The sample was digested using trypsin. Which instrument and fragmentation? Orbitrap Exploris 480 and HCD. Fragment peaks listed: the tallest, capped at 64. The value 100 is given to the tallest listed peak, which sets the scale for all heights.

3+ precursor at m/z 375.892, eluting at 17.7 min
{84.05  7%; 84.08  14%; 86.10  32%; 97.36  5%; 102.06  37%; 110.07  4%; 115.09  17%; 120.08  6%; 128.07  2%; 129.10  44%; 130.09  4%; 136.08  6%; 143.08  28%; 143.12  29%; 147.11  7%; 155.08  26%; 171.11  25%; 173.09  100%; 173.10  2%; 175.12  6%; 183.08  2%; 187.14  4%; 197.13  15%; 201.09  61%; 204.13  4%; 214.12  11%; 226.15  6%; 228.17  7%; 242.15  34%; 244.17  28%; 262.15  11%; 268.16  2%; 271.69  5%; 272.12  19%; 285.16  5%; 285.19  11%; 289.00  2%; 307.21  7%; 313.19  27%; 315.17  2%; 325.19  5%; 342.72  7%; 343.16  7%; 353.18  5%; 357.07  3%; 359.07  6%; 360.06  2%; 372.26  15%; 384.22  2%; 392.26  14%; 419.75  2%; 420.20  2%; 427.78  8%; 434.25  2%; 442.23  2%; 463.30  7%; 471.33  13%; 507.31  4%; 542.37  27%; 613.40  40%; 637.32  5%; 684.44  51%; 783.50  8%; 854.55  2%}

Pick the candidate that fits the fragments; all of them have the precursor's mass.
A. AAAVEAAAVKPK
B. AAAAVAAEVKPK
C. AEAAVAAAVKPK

Option C.

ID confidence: 99%
Fragment ions: 84.05 [Imm-E-H2O] | 84.08 [Imm-K-NH3] | 102.06 [Imm-E] | 115.09 [int AA-CO] | 129.10 [y1-H2O] | 130.09 [y1-NH3] | 143.08 [int AA] | 143.12 [int AV-CO] | 147.11 [y1] | 171.11 [int AV] | 173.09 [a2] | 183.08 [b2-H2O] | 201.09 [b2] | 214.12 [int AAA] | 226.15 [y2-H2O] | 228.17 [int VK] | 242.15 [int AAV] | 244.17 [y2] | 271.69 [y5²⁺] | 272.12 [b3] | 307.21 [y6²⁺] | 313.19 [int AAVA] | 315.17 [a4] | 342.72 [y7²⁺] | 343.16 [b4] | 372.26 [y3] | 392.26 [y8²⁺] | 427.78 [y9²⁺] | 442.23 [b5] | 463.30 [y10²⁺] | 471.33 [y4] | 542.37 [y5] | 613.40 [y6] | 684.44 [y7] | 783.50 [y8] | 854.55 [y9]